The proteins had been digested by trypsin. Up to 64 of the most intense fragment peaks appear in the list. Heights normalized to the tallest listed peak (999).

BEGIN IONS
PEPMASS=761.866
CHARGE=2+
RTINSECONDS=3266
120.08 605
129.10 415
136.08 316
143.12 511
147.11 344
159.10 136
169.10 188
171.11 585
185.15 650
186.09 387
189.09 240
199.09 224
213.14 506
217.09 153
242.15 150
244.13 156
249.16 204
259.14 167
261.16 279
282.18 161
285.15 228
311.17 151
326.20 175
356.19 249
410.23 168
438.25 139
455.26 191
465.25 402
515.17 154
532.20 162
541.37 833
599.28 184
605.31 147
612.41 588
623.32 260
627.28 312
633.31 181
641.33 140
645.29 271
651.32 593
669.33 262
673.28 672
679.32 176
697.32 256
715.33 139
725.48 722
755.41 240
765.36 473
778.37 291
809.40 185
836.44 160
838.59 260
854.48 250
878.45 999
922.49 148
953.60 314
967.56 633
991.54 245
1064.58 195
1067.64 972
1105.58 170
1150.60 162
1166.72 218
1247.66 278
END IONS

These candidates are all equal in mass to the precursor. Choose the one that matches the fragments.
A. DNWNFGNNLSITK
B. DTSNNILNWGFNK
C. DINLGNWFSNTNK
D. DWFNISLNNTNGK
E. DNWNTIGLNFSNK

Option B.

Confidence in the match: 0.99
Matched peaks: 120.08: imm. F, 147.11: y1, 189.09: a2, 244.13: y2-NH3, 261.16: y2, 465.25: y4, 515.17: b5-NH3, 532.20: b5, 627.28: b6-H2O, 645.29: b6, 651.32: y5, 765.36: y6, 878.45: y7, 991.54: y8, 1105.58: y9
Probably mixed in: AVANVNDIIAPALIK, 2+, precursor 761.45. Ions: 242.15: b3, 356.19: b4, 455.26: b5, 541.37: y5, 612.41: y6, 953.60: y9, 1067.64: y10, 1166.72: y11